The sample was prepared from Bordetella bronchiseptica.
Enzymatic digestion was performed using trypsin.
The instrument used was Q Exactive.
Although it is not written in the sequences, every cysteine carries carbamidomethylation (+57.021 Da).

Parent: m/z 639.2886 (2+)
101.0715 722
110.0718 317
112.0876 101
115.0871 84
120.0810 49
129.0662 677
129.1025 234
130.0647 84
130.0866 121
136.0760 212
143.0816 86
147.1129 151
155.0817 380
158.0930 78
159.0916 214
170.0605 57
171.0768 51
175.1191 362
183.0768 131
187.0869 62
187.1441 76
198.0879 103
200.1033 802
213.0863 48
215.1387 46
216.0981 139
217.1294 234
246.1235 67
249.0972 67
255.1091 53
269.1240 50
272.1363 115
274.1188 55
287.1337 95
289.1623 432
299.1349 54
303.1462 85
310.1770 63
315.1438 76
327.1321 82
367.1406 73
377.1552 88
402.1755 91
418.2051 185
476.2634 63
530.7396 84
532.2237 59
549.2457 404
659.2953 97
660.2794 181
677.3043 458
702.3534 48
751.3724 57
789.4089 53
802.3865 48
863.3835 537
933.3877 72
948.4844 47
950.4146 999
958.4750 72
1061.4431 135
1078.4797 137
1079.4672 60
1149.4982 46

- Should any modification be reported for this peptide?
  Negative.

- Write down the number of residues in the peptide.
  11 residues.

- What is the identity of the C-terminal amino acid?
  R (arginine).

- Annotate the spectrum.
  175.1191 (y1 +R); 289.1623 (y2 +N); 418.2051 (y3 +E); 549.2457 (y4 +M); 677.3043 (y5 +Q); 863.3835 (y6 +W); 950.4146 (y7 +S); 1078.4797 (y8 +Q); 129.0662 (b2 +GA); 200.1033 (b3 +A); 158.0930 (y1-NH3); 272.1363 (y2-NH3); 532.2237 (y4-NH3); 659.2953 (y5-H2O); 660.2794 (y5-NH3); 933.3877 (y7-NH3); 1061.4431 (y8-NH3); 530.7396 (y8-H2O++); 101.0715 (a2); 115.0871 (internal AA-CO); 143.0816 (internal AA); 198.0879 (internal QS-H2O); 216.0981 (internal QS); 246.1235 (internal SW-CO); 269.1240 (internal AQS-H2O); 274.1188 (internal SW); 287.1337 (internal AQS); 315.1438 (internal WQ); 402.1755 (internal QSW); 112.0876 (imm(R-NH3)); 159.0916 (imm(W))

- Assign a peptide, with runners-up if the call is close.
  GAAQSWQMENR
Est. probability: 99%
Close rivals: nothing close

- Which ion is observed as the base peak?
  m/z: 950.4146 | Ion: y7 | Description: the last 7 residues (SWQMENR), charge 1+

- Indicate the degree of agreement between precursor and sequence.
  m/z calculated: 639.2882. Resulting error: +0.6 ppm.